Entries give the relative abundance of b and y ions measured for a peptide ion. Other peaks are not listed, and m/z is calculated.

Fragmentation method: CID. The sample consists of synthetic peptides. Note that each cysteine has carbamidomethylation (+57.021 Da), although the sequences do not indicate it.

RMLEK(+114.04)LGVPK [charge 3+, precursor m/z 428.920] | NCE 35
147.113 [5] = y1+
244.166 [77] = y2+
257.173 [4] = y5++
288.149 [7] = b2+
343.234 [9] = y3+
378.242 [20] = y6++
386.710 [33] = b5++
400.255 [100] = y4+
401.233 [53] = b3+
442.764 [20] = y7++
471.763 [9] = b7++
499.306 [6] = y8++
513.340 [52] = y5+
521.297 [64] = b8++
530.276 [61] = b4+
569.824 [14] = b9++
755.477 [4] = y6+
772.413 [6] = b5+
942.519 [1] = b7+

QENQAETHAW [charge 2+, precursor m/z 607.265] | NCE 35
205.097 [18] = y1+
258.108 [9] = b2+
276.134 [16] = y2+
357.664 [2] = y6++
372.151 [12] = b3+
413.193 [23] = y3+
421.693 [7] = y7++
469.702 [5] = b8++
478.715 [16] = y8++
500.210 [5] = b4+
505.220 [44] = b9++
514.241 [100] = y4+
543.236 [3] = y9++
571.247 [9] = b5+
643.283 [78] = y5+
700.290 [13] = b6+
714.321 [79] = y6+
801.337 [3] = b7+
842.379 [11] = y7+
938.396 [6] = b8+
956.422 [36] = y8+
1009.433 [4] = b9+
1085.465 [2] = y9+

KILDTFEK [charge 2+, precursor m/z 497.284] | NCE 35
147.113 [2] = y1+
242.186 [6] = b2+
262.639 [1] = y4++
276.155 [3] = y2+
355.270 [4] = b3+
423.224 [5] = y3+
424.232 [2] = b7++
433.237 [1] = y7++
470.297 [24] = b4+
524.271 [38] = y4+
571.345 [2] = b5+
639.298 [18] = y5+
718.413 [4] = b6+
752.383 [100] = y6+
847.456 [15] = b7+
865.467 [77] = y7+

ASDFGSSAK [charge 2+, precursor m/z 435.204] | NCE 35
147.113 [1] = y1+
159.076 [21] = b2+
218.150 [1] = y2+
274.103 [14] = b3+
305.182 [5] = y3+
356.169 [7] = y7++
392.214 [9] = y4+
399.685 [14] = y8++
421.172 [17] = b4+
449.235 [54] = y5+
478.193 [5] = b5+
565.225 [2] = b6+
596.304 [44] = y6+
652.257 [1] = b7+
711.331 [100] = y7+
723.294 [3] = b8+
798.363 [12] = y8+

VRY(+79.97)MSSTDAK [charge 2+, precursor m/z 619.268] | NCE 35
218.150 [25] = y2+
333.177 [5] = y3+
434.225 [4] = y4+
499.206 [2] = b3+
510.696 [10] = b8++
521.257 [3] = y5+
546.215 [4] = b9++
569.734 [25] = y9++
608.289 [4] = y6+
630.247 [3] = b4+
717.279 [4] = b5+
739.329 [2] = y7+
804.311 [2] = b6+
905.359 [3] = b7+
982.359 [4] = y8+
1020.386 [100] = b8+
1091.423 [25] = b9+

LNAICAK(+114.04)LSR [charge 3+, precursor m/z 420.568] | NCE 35
175.119 [3] = y1+
228.134 [16] = b2+
262.151 [14] = y2+
299.171 [10] = b3+
309.190 [12] = y4++
344.709 [14] = y5++
375.235 [24] = y3+
412.255 [4] = b4+
424.724 [23] = y6++
443.234 [3] = b7++
481.266 [30] = y7++
499.776 [2] = b8++
516.785 [100] = y8++
572.286 [3] = b5+
573.806 [33] = y9++
617.373 [6] = y4+
643.323 [2] = b6+
688.410 [4] = y5+
848.441 [5] = y6+

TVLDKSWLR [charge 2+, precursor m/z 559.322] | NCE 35
175.119 [3] = y1+
201.123 [18] = b2+
288.203 [3] = y2+
314.207 [3] = b3+
345.208 [5] = y5++
402.722 [5] = y6++
429.234 [9] = b4+
459.264 [100] = y7++
474.282 [9] = y3+
508.798 [10] = y8++
644.361 [3] = b6+
689.409 [30] = y5+
804.436 [32] = y6+
830.441 [1] = b7+
917.520 [48] = y7+
943.525 [4] = b8+

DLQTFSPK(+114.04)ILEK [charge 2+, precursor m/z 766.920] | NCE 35
229.118 [2] = b2+
276.155 [3] = y2+
357.177 [6] = b3+
389.239 [12] = y3+
421.261 [4] = y6++
458.225 [11] = b4+
464.777 [2] = y7++
502.324 [7] = y4+
538.311 [1] = y8++
588.835 [2] = y9++
605.293 [8] = b5+
629.346 [2] = b10++
652.864 [16] = y10++
692.325 [11] = b6+
693.867 [3] = b11++
709.406 [6] = y11++
744.461 [5] = y5+
841.514 [57] = y6+
928.546 [100] = y7+
1031.516 [3] = b8+
1075.615 [38] = y8+
1144.600 [7] = b9+
1176.662 [40] = y9+
1257.684 [4] = b10+
1304.721 [2] = y10+
1386.726 [5] = b11+

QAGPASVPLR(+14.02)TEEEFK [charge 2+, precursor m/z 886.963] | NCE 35
294.181 [13] = y2+
354.177 [4] = b4+
423.224 [14] = y3+
425.214 [5] = b5+
496.288 [8] = b10++
512.246 [2] = b6+
533.282 [2] = y8++
546.812 [3] = b11++
552.266 [15] = y4+
581.809 [5] = y9++
611.315 [10] = b7+
631.343 [9] = y10++
674.859 [13] = y11++
675.854 [6] = b13++
681.309 [8] = y5+
708.367 [8] = b8+
710.378 [2] = y12++
740.376 [13] = b14++
758.904 [30] = y13++
782.357 [12] = y6+
787.415 [57] = y14++
813.910 [50] = b15++
821.452 [6] = b9+
822.933 [43] = y15++
952.473 [6] = y7+
991.568 [5] = b10+
1065.557 [3] = y8+
1092.616 [6] = b11+
1162.610 [100] = y9+
1221.659 [16] = b12+
1261.679 [11] = y10+
1348.711 [15] = y11+
1350.701 [24] = b13+
1419.748 [2] = y12+
1479.744 [29] = b14+
1516.801 [2] = y13+
1573.822 [7] = y14+
1626.812 [4] = b15+
1644.859 [3] = y15+

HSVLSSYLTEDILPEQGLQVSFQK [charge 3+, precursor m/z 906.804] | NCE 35
275.171 [2] = y2+
387.693 [6] = b7++
422.240 [27] = y3+
437.251 [4] = b4+
494.759 [2] = b9++
509.272 [46] = y4+
608.340 [33] = y5+
611.315 [6] = b6+
616.793 [23] = b11++
630.833 [100] = y11++
673.335 [67] = b12++
687.375 [33] = y12++
729.877 [65] = b13++
736.399 [10] = y6+
743.917 [6] = y13++
774.378 [19] = b7+
778.404 [6] = b14++
801.430 [8] = y14++
842.925 [10] = b15++
849.483 [12] = y7+
865.952 [4] = y15++
887.462 [29] = b8+
935.465 [17] = b17++
973.017 [6] = y17++
988.510 [8] = b9+
1034.563 [6] = y9+
1056.036 [29] = b19++
1098.065 [17] = y19++
1105.571 [79] = b20++
1117.552 [6] = b10+
1141.581 [19] = y20++
1149.087 [79] = b21++
1163.605 [6] = y10+
1198.123 [2] = y21++
1232.579 [38] = b11+
1260.658 [85] = y11+
1286.650 [12] = b23++
1291.173 [4] = y23++
1345.663 [33] = b12+
1373.742 [6] = y12+
1458.747 [73] = b13+

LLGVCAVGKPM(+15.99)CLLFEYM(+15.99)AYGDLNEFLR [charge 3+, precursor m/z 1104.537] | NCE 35
383.265 [1] = b4+
435.271 [15] = y3+
498.289 [2] = b10++
564.314 [8] = y4+
571.807 [2] = b11++
614.333 [6] = b6+
672.816 [7] = y11++
678.357 [19] = y5+
708.364 [2] = b13++
713.401 [13] = b7+
754.348 [4] = y12++
764.906 [5] = b14++
770.423 [3] = b8+
791.441 [16] = y6+
838.440 [2] = b15++
892.403 [7] = y14++
898.518 [15] = b9+
902.962 [10] = b16++
906.468 [27] = y7+
948.945 [3] = y15++
963.489 [100] = y8+
984.493 [7] = b17++
1005.487 [7] = y16++
1058.011 [21] = b18++
1085.503 [7] = y17++
1093.529 [15] = b19++
1126.553 [42] = y9+
1142.606 [3] = b11+
1159.021 [4] = y18++
1175.061 [6] = b20++
1197.590 [23] = y10+
1203.572 [12] = b21++
1207.547 [10] = y19++
1261.085 [5] = b22++
1271.594 [5] = y20++
1300.105 [22] = y21++
1302.637 [6] = b12+
1317.627 [17] = b23++
1344.625 [19] = y11+
1349.639 [10] = y22++
1374.649 [7] = b24++
1385.158 [7] = y23++
1415.721 [2] = b13+
1439.170 [22] = b25++
1465.173 [10] = y24++
1507.689 [13] = y12+
1512.704 [2] = b26++
1514.707 [9] = y25++
1528.805 [6] = b14+
1543.218 [3] = y26++
1569.246 [19] = b27++
1636.731 [9] = y13+
1675.873 [2] = b15+
1783.800 [5] = y14+
1804.916 [5] = b16+

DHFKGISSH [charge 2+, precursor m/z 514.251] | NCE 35
156.077 [14] = y1+
243.109 [4] = y2+
253.093 [40] = b2+
330.141 [12] = y3+
388.208 [2] = y7++
400.162 [27] = b3+
436.717 [7] = b8++
443.225 [4] = y4+
456.738 [100] = y8++
500.246 [62] = y5+
528.257 [4] = b4+
585.278 [2] = b5+
628.341 [21] = y6+
698.362 [9] = b6+
775.410 [41] = y7+
785.394 [4] = b7+
872.426 [17] = b8+